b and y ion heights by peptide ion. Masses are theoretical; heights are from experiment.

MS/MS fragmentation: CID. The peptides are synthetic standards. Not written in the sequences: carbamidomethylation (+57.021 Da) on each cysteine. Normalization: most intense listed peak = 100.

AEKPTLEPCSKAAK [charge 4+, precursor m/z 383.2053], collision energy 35
145.097 1 y3^2
147.113 4 y1
165.095 1 b3^2
201.087 38 b2
209.145 1 y4^2
218.150 2 y2
222.120 2 y6^3
252.661 7 y5^2
254.471 20 y7^3
264.145 6 b5^2
289.187 10 y3
320.687 14 b6^2
329.182 4 b3
332.676 5 y6^2
335.180 10 y9^3
385.208 1 b7^2
401.213 7 y11^3
414.545 2 b11^3
417.282 2 y4
426.235 1 b4
433.735 1 b8^2
438.224 58 b12^3
445.724 40 y8^2
461.903 2 b13^3
486.926 100 y13^3
502.266 28 y9^2
504.314 16 y5
527.282 21 b5
552.790 5 y10^2
557.266 1 b10^2
601.316 40 y11^2
621.313 1 b11^2
640.366 20 b6
656.832 5 b12^2
664.345 10 y6
665.363 4 y12^2
692.350 1 b13^2
729.885 1 y13^2
761.397 5 y7
769.409 3 b7
890.440 1 y8
1003.524 1 y9

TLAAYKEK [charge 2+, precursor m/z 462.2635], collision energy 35
147.113 4 y1
215.139 24 b2
276.155 2 y2
284.160 1 y4^2
286.176 10 b3
355.198 10 y6^2
357.213 6 b4
389.211 7 b7^2
404.250 9 y3
411.740 6 y7^2
520.277 3 b5
567.314 15 y4
638.351 19 y5
648.372 2 b6
709.388 100 y6
777.414 8 b7
822.472 1 y7

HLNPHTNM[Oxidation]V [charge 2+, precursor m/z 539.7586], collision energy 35
251.150 37 b2
265.122 10 y2
300.156 1 b5^2
309.139 1 y5^2
350.680 2 b6^2
365.193 16 b3
379.165 9 y3
407.701 15 b7^2
414.687 1 y7^2
462.246 4 b4
471.229 1 y8^2
480.212 14 y4
481.219 100 b8^2
599.305 26 b5
617.271 21 y5
700.353 9 b6
714.324 30 y6
814.395 9 b7
828.367 35 y7
941.451 11 y8
961.431 1 b8

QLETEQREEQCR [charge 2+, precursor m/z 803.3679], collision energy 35
335.150 14 y2
371.193 9 b3
439.201 2 y6^2
463.208 20 y3
472.240 2 b4
503.230 36 y7^2
592.251 29 y4
601.283 14 b5
618.275 72 y9^2
682.797 35 y10^2
721.293 15 y5
729.341 10 b6
739.339 100 y11^2
885.442 9 b7
1005.453 13 y7
1014.485 21 b8
1143.528 46 b9
1271.586 3 b10

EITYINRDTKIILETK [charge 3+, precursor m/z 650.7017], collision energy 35
189.105 1 y3^2
243.134 4 b2
248.160 37 y2
302.189 1 y5^2
344.182 3 b3
358.731 1 y6^2
377.203 3 y3
422.779 6 y7^2
473.303 100 y8^2
490.287 15 y4
503.254 3 b8^2
507.245 3 b4
530.816 2 y9^2
603.371 33 y5
620.329 11 b5
665.888 25 y11^2
674.367 8 b11^2
716.455 64 y6
722.430 46 y12^2
730.909 14 b12^2
734.372 2 b6
787.451 12 b13^2
803.962 25 y13^2
844.550 6 y7
851.972 36 b14^2
854.486 89 y14^2
890.473 4 b7
902.496 11 b15^2
911.028 4 y15^2
945.598 4 y8
1005.500 52 b8
1060.625 2 y9
1106.548 10 b9
1216.726 3 y10
1234.643 2 b10
1330.769 1 y11
1347.727 1 b11
1443.853 1 y12
1460.811 1 b12

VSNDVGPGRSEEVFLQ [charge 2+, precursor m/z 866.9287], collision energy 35
260.160 8 y2
301.151 1 b3
407.229 18 y3
416.178 7 b4
485.241 1 b10^2
504.261 1 y8^2
506.297 5 y4
515.246 5 b5
549.762 1 b11^2
572.267 2 b6
581.299 1 y10^2
614.284 5 b12^2
635.340 3 y5
659.344 3 y12^2
663.818 9 b13^2
716.857 1 y13^2
726.342 3 b8
737.352 43 b14^2
764.383 1 y6
773.878 3 y14^2
793.894 100 b15^2
817.394 1 y15^2
851.415 3 y7
882.443 7 b9
969.475 3 b10
1007.516 2 y8
1064.537 1 y9
1098.517 9 b11
1161.590 15 y10
1218.611 35 y11
1227.560 22 b12
1317.680 8 y12
1326.628 78 b13
1432.707 1 y13
1473.697 46 b14
1546.750 1 y14
1586.781 21 b15
1633.782 1 y15

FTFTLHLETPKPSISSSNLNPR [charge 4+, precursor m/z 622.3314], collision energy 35
175.119 1 y1
193.611 1 y3^2
249.123 8 b2
250.153 2 y4^2
272.172 8 y2
307.174 1 y5^2
386.215 23 y3
394.206 3 y7^2
396.192 1 b3
439.240 1 b11^3
466.256 1 y13^3
494.265 1 y9^2
495.258 1 b8^2
497.239 1 b4
499.299 17 y4
500.601 4 b13^3
537.781 1 y10^2
542.953 1 y15^3
567.307 6 b15^3
580.648 1 y16^3
586.307 1 y11^2
594.308 2 b10^2
596.317 3 b16^3
613.342 11 y5
650.354 1 y12^2
664.029 18 y18^3
700.374 5 y6
706.882 1 b12^2
747.382 100 b6
749.405 2 y14^2
750.398 1 b13^2
771.402 1 b21^3
787.406 3 y7
813.926 1 y15^2
860.466 1 b7
874.438 1 y8
938.997 2 y17^2
987.522 1 y9
989.509 2 b8
995.539 7 y18^2
1074.554 1 y10
1090.557 4 b9
1119.598 1 y20^2
1156.600 1 b21^2
1170.121 1 y21^2
1171.607 1 y11
1187.609 1 b10
1315.704 1 b11
1412.757 1 b12
1497.802 1 y14
1612.873 1 b14

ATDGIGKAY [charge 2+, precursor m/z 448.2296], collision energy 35
173.092 18 b2
182.081 22 y1
219.621 1 y4^2
253.118 15 y2
276.163 1 y5^2
288.119 7 b3
304.674 1 y6^2
322.174 1 b7^2
345.140 10 b4
357.693 4 b8^2
362.187 4 y7^2
381.213 7 y3
412.711 10 y8^2
438.235 100 y4
458.225 36 b5
515.246 4 b6
551.319 14 y5
608.340 29 y6
643.341 16 b7
714.378 30 b8
723.367 66 y7
824.415 2 y8

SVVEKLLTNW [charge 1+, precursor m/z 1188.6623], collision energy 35
415.219 8 b4
420.188 2 y3
533.272 2 y4
543.314 20 b5
646.356 7 y5
656.398 71 b6
769.482 100 b7
774.451 20 y6
870.529 90 b8
903.493 20 y7
984.572 69 b9
1002.562 31 y8
1101.630 1 y9

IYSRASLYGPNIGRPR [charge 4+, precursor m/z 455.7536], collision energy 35
143.429 1 y3^3
162.436 1 y4^3
175.119 1 y1
200.131 1 y5^3
238.145 1 y6^3
243.151 1 y4^2
260.648 1 b4^2
270.496 1 y7^3
272.172 1 y2
277.155 3 b2
289.503 1 y8^3
296.166 1 b5^2
339.682 1 b6^2
343.858 4 y9^3
356.714 1 y6^2
364.187 1 b3
381.552 1 y10^3
396.224 1 b7^2
405.241 4 y7^2
410.563 1 y11^3
428.273 1 y3
433.751 9 y8^2
434.242 7 y12^3
477.756 1 b8^2
485.294 1 y4
486.276 1 y13^3
506.267 1 b9^2
515.283 100 y9^2
515.287 100 y14^3
520.288 1 b4
549.298 1 b15^3
571.825 2 y10^2
591.325 1 b5
598.378 1 y5
615.341 1 y11^2
650.860 1 y12^2
668.356 1 b12^2
678.357 1 b6
712.421 1 y6
728.910 1 y13^2
772.426 1 y14^2
791.441 2 b7
809.474 1 y7
823.444 1 b15^2
866.495 1 y8
954.504 1 b8
1011.526 1 b9

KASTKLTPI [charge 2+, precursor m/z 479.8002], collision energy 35
200.139 6 b2
229.155 100 y2
286.194 2 y5^2
287.171 1 b3
315.203 1 b6^2
330.202 13 y3
380.234 3 y7^2
388.219 5 b4
414.253 26 b8^2
415.753 3 y8^2
443.286 3 y4
516.314 7 b5
571.381 3 y5
629.398 9 b6
672.429 6 y6
730.446 93 b7
759.461 31 y7
827.499 2 b8
830.498 43 y8

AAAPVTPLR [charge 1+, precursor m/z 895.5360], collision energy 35
288.203 1 y2
311.171 8 b4
385.256 59 y3
410.240 15 b5
486.303 30 y4
511.287 36 b6
585.372 4 y5
608.340 2 b7
682.425 100 y6
721.424 16 b8
753.462 34 y7
824.499 19 y8